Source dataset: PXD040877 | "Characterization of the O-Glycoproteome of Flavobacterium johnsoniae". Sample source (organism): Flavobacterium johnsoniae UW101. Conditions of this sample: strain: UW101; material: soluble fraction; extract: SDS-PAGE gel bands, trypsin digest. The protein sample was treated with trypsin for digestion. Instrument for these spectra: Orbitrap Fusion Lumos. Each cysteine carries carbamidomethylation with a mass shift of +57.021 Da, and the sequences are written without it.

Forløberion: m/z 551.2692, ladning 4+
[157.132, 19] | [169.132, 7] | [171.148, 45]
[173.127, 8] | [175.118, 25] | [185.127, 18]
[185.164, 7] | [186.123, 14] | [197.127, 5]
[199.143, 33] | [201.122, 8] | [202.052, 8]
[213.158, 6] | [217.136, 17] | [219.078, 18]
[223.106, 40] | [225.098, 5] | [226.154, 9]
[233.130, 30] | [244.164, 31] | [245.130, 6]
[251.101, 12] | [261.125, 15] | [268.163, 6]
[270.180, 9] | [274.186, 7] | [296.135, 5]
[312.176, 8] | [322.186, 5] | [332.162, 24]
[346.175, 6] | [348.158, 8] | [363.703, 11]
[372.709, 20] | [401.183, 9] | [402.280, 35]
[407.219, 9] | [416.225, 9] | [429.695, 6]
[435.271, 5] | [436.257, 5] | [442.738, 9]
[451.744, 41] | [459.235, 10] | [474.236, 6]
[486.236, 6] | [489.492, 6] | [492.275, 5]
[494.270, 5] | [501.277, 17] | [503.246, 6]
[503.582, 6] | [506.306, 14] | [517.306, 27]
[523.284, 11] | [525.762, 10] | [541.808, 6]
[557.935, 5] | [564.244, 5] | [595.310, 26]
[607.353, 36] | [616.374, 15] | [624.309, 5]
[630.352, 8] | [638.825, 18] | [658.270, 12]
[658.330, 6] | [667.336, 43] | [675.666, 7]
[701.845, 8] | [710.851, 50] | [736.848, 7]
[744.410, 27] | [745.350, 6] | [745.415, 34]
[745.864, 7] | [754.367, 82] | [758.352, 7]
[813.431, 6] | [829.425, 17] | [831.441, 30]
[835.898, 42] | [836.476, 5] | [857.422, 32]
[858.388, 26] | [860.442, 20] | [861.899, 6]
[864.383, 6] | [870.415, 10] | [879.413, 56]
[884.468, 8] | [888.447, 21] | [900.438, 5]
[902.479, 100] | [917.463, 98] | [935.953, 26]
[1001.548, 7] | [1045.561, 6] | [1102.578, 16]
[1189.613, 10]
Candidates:
  IAM[Oxidation]LSYSSGSSGKGDEVDKVR (very high, 99%)
Molecular formula: C91H152N26O35S | Calculated monoisotopic mass: 2201.0634 Da | Cleavages seen: 19 of 20 | From protein: Phosphate acetyltransferase (Fjoh_3529, A5FE25) | Position in protein: 570-590 | Taxon: Flavobacterium johnsoniae | Measured neutral mass: 2201.048 Da
Peak assignments: 157.132 is a2 | 173.127 is int(LS-CO) | 175.118 is y1 | 185.127 is b2 | 186.123 is int(GK) | 201.122 is int(LS) | 219.078 is int(AM[Oxidation]) | 223.106 is int(SY-CO) | 233.130 is int(M[Oxidation]L-CO) | 251.101 is int(SY) | 261.125 is int(M[Oxidation]L) | 268.163 is b3-CH4SO | 274.186 is y2 | 332.162 is b3 | 348.158 is int(M[Oxidation]LS) | 402.280 is y3 | 459.235 is y8 2+ | 474.236 is y14 3+ | 503.246 is y15 3+ | 503.582 is y15 3+ 13C | 517.306 is y4 | 523.284 is y9 2+ | 595.310 is y11 2+ | 616.374 is y5 | 624.309 is y18 3+ | 638.825 is y12 2+ | 658.330 is y13-H2O 2+ | 667.336 is y13 2+ | 701.845 is y14-H2O 2+ | 710.851 is y14 2+ | 745.415 is y6 | 754.367 is y15 2+ | 835.898 is y16 2+ | 860.442 is y7 | 870.415 is y17-H2O 2+ | 879.413 is y17 2+ | 900.438 is y8-NH3 | 917.463 is y8 | 935.953 is y18 2+ | 1045.561 is y9 | 1102.578 is y10 | 1189.613 is y11
Likely co-fragmented peptide: VVASHTAIFR, charge 2, m/z 550.81; its peaks: 199.143 is b2 | 270.180 is b3 | 322.186 is y2 | 435.271 is y3 | 494.270 is b5 | 506.306 is y4 | 607.353 is y5 | 744.410 is y6 | 831.441 is y7 | 902.479 is y8 | 1001.548 is y9